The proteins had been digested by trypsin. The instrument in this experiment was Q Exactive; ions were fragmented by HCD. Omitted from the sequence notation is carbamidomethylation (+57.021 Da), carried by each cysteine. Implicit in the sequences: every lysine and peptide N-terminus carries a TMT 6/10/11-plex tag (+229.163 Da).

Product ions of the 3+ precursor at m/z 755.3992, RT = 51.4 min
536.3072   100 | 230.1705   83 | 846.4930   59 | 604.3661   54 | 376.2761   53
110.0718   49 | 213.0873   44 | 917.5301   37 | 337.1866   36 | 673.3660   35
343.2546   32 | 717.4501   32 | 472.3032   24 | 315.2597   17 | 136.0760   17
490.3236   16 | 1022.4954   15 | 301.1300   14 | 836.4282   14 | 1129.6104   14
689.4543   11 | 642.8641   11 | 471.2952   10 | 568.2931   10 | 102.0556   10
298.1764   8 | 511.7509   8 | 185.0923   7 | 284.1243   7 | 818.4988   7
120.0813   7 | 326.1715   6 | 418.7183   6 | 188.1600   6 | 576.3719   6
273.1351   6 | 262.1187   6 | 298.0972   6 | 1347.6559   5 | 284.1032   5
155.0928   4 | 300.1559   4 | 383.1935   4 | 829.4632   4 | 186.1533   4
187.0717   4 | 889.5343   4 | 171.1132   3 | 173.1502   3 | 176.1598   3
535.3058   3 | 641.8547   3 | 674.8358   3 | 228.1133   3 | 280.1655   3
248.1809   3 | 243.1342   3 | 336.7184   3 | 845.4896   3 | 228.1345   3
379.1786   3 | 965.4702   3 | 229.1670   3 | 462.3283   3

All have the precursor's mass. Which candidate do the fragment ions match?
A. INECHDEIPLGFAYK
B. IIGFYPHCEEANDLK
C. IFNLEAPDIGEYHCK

It is C, IFNLEAPDIGEYHCK.

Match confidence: 0.99
Matched peaks: {"imm(E)": 102.0556, "imm(H)": 110.0718, "imm(F)": 120.0813, "imm(Y)": 136.0760, "IG internal": 171.1132, "PD-CO internal": 185.0923, "GE internal": 187.0717, "PD internal": 213.0873, "NL internal": 228.1345, "tag ion": 230.1705, "LE internal": 243.1342, "FN internal": 262.1187, "YH-CO internal": 273.1351, "APD internal": 284.1243, "HC internal": 298.0972, "IGE internal": 300.1559, "YH internal": 301.1300, "a1+": 315.2597, "PDI internal": 326.1715, "y3++": 337.1866, "b1+": 343.2546, "y1+": 376.2761, "PDIG internal": 383.1935, "y4++": 418.7183, "a2+": 462.3283, "b2+": 490.3236, "y6++": 511.7509, "y2+": 536.3072, "y7++": 568.2931, "a3+": 576.3719, "b3+": 604.3661, "y3+": 673.3660, "a4+": 689.4543, "b4+": 717.4501, "a5+": 818.4988, "b5-NH3+": 829.4632, "y4+": 836.4282, "b5+": 846.4930, "a6+": 889.5343, "b6+": 917.5301, "y5+": 965.4702, "y6+": 1022.4954, "b8+": 1129.6104, "y9+": 1347.6559}